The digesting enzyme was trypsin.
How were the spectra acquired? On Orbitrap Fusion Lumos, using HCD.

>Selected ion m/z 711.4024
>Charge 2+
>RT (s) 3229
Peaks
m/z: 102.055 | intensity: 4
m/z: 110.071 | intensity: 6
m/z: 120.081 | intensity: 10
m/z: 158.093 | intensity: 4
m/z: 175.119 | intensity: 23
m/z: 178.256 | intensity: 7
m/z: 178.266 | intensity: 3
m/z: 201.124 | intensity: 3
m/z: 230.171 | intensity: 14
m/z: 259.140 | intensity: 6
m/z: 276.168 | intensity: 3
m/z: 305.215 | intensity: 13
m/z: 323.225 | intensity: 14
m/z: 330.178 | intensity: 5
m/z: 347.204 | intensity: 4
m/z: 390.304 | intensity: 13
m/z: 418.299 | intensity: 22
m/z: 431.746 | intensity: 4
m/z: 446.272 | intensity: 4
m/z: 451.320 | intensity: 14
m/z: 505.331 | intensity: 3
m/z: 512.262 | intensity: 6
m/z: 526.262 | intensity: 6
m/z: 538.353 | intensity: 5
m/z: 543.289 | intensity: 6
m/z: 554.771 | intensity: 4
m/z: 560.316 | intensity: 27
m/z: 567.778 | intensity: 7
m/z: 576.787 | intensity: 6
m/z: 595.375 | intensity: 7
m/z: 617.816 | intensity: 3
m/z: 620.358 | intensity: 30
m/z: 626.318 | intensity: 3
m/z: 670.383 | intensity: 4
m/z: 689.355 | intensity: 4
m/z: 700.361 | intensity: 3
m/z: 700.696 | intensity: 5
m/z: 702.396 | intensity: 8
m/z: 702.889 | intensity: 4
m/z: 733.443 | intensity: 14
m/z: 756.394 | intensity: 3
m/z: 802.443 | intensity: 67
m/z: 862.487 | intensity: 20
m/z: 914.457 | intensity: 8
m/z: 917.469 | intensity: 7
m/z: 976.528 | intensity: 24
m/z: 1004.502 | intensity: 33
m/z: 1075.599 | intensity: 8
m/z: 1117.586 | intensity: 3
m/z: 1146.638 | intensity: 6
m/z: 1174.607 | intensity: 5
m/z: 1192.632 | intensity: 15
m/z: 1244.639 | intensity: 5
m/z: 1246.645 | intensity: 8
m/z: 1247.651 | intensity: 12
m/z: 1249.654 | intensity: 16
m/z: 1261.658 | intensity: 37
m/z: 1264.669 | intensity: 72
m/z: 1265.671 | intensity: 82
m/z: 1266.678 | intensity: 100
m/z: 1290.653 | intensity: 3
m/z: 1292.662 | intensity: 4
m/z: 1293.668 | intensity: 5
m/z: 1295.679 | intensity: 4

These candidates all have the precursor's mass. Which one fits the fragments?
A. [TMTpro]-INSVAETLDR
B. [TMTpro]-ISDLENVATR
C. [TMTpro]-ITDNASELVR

Answer B: [TMTpro]-ISDLENVATR.

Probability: 0.99
Assigned peaks: immonium E at 102.055, y1-17 at 158.093, y1 at 175.119, y2-17 at 259.140, y2 at 276.168, whole tag at 305.215, y3-17 at 330.178, y3 at 347.204, a1 at 390.304, b1 at 418.299, y4 at 446.272, b2 at 505.331, y5-17 at 543.289, y5 at 560.316, b3 at 620.358, y6 at 689.355, prec-18^2+ at 702.396, prec-17^2+ at 702.889, b4 at 733.443, y7 at 802.443, b5 at 862.487, y8 at 917.469, b6 at 976.528, y9 at 1004.502, b7 at 1075.599, b8 at 1146.638